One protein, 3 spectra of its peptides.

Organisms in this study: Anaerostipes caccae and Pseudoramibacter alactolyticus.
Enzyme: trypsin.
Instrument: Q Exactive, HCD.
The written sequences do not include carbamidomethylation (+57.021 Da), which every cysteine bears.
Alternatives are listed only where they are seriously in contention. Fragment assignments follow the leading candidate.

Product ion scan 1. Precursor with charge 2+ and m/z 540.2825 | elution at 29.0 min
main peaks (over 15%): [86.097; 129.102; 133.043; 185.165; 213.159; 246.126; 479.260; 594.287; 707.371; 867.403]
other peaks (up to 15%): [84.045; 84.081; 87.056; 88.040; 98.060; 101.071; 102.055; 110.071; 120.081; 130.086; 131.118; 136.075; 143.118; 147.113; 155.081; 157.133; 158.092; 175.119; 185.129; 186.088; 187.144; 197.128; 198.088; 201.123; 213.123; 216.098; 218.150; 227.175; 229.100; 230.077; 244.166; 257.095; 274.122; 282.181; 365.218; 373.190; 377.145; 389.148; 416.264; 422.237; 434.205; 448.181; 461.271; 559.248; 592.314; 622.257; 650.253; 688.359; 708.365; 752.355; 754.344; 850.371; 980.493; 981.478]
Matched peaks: y1+ +K (147.113), y2+ +A (218.150), y3+ +F (365.218), y4+ +G (422.237), y5+ +G (479.260), y6+ +D (594.287), y7+ +I (707.371), y8+ +C (867.403), y8++ (434.205), y9+ +L (980.493), b2+ +VL (213.159), b3+ +C (373.190), y1-H2O+ (129.102), y1-NH3+ (130.086), y2-NH3+ (201.123), y8-NH3+ (850.371), a2+ (185.165), internal-DGG (230.077), internal-LC-CO (246.126), internal-LC (274.122), internal-DGGF (377.145), internal-CID (389.148), imm. K-NH3 (84.081), imm. L/I (86.097), imm. D (88.040), imm. F (120.081), imm. C(cam) (133.043)
Best match: VLCIDGGFAK
Confidence in the match: very high, 99%
Could also be: none

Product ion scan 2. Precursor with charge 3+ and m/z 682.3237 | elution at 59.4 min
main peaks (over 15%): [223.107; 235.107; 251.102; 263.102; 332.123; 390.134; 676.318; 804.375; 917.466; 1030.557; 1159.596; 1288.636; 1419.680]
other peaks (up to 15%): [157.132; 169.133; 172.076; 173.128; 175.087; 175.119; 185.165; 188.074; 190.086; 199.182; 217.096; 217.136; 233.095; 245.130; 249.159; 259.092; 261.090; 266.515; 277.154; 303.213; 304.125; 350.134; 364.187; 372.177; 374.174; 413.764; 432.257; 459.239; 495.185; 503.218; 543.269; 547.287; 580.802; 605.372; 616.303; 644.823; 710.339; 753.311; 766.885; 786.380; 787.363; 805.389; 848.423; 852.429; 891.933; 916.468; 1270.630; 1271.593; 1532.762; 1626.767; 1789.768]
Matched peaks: y1+ +R (175.119), y2+ +K (303.213), y3+ +E (432.257), y4+ +D (547.287), y5+ +E (676.318), y6+ +Q (804.375), y7+ +I (917.466), y7++ (459.239), y8+ +L (1030.557), y9+ +E (1159.596), y10+ +E (1288.636), y10++ (644.823), y11+ +M (1419.680), y11++ (710.339), y12+ +I (1532.762), y12++ (766.885), y13++ +Y (848.423), y14++ +S (891.933), b2+ +DF (263.102), b3+ +S (350.134), y6-H2O+ (786.380), y6-NH3+ (787.363), y10-H2O+ (1270.630), b3-H2O+ (332.123), b4-H2O+ (495.185), a2+ (235.107), internal-IM-CO (217.136), internal-SY-CO (223.107), internal-ME-CO (233.095), internal-IM (245.130), internal-YI-CO (249.159), internal-SY (251.102), internal-EE (259.092), internal-ME (261.090), internal-YI (277.154), internal-SYI (364.187), internal-EEL (372.177), internal-IME (374.174), internal-MEE (390.134), internal-IMEE (503.218)
Best match: DFSYIMEELIQEDEKR
Confidence in the match: very high, 99%
Could also be: none

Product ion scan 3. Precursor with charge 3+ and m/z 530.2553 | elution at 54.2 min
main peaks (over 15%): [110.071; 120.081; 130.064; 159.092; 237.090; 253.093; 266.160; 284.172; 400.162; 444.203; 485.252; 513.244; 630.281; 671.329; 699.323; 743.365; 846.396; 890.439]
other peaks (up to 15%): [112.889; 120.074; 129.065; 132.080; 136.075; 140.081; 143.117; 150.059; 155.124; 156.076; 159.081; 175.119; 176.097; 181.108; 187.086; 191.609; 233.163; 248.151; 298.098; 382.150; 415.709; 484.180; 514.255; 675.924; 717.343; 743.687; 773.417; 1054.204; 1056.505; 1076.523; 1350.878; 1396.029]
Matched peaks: y2+ +HK (284.172), y3+ +C (444.203), y4+ +W (630.281), y5+ +L (743.365), y6+ +F (890.439), y7+ +W (1076.523), b2+ +HD (253.093), b3+ +F (400.162), b4+ +L (513.244), b5+ +W (699.323), b6+ +F (846.396), y2-H2O+ (266.160), y10-H2O++ (717.343), b3-H2O+ (382.150), a4+ (485.252), a5+ (671.329), internal-CH (298.098), imm. H (110.071), imm. F (120.081), imm. W (159.092)
Best match: HDFLWFLWCHK
Confidence in the match: very high, 99%
Could also be: none

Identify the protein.
Fructose-1,6-bisphosphatase class 3 (fbp, E6MHN4, Pseudoramibacter alactolyticus).

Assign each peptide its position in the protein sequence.
DFSYIMEELIQEDEKR (148-163), HDFLWFLWCHK (472-482), VLCIDGGFAK (562-571).

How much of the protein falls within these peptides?
The protein has 662 residues and they cover 37 of them (6%).